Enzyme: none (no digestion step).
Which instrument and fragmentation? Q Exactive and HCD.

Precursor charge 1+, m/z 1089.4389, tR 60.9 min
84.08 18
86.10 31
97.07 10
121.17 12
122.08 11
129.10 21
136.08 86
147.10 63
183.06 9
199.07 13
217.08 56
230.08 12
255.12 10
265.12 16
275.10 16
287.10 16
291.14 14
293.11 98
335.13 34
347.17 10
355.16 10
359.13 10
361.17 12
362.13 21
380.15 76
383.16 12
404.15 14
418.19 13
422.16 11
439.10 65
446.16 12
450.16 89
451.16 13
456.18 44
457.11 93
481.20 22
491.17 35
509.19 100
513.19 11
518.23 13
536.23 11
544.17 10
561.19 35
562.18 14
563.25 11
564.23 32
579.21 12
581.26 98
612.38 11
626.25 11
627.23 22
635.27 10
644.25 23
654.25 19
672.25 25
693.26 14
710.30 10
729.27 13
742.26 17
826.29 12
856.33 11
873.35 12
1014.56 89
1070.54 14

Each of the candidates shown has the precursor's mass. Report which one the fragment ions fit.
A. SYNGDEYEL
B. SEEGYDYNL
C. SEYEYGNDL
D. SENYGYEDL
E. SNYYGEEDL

C
The number of matched b and y ions is 0 for A, 2 for B, 10 for C, 2 for D and 0 for E.

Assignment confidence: 99%
Identified fragments: {"86.10": "imm. L/I", "136.08": "imm. Y", "217.08": "b2", "287.10": "int. GND", "335.13": "int. YGN", "361.17": "y3", "380.15": "b3", "404.15": "int. EYE-H2O", "418.19": "y4", "422.16": "int. EYE", "450.16": "int. YGND", "456.18": "int. YEY", "491.17": "b4-H2O", "509.19": "b4", "563.25": "y5-H2O", "564.23": "y5-NH3", "581.26": "y5", "644.25": "a5", "672.25": "b5", "710.30": "y6", "729.27": "b6", "826.29": "b7-NH3", "856.33": "y7-NH3", "873.35": "y7"}